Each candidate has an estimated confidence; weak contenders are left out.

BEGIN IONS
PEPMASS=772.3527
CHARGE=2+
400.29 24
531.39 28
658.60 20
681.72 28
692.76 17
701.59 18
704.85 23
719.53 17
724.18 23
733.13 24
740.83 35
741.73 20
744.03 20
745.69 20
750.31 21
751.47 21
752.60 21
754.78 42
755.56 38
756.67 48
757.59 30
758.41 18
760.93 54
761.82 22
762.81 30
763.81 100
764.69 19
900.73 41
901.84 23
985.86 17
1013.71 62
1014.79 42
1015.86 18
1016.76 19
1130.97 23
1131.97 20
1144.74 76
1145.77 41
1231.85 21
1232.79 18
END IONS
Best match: DINSLHSFVMSFM[Oxidation], probability 70%
Precursor neutral mass: 1542.691 Da
Explained peaks:
mz,ion
400.29,y3
531.39,y4
658.60,y11²⁺
763.81,parent-H2O²⁺
1013.71,b9
1014.79,b9 iso1
1144.74,b10
1145.77,b10 iso1
1231.85,b11
1232.79,b11 iso1

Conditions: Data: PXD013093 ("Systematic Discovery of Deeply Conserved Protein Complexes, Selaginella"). Species: Selaginella moellendorffii. Sample conditions: run type: fraction series; material: green tissue; extract: native protein extract, size exclusion chromatography; fraction: SEC fraction 20. Proteins were digested with trypsin. The instrument in this experiment was Orbitrap Fusion Lumos. Low-resolution MS/MS; allow 0.5 m/z on fragment masses.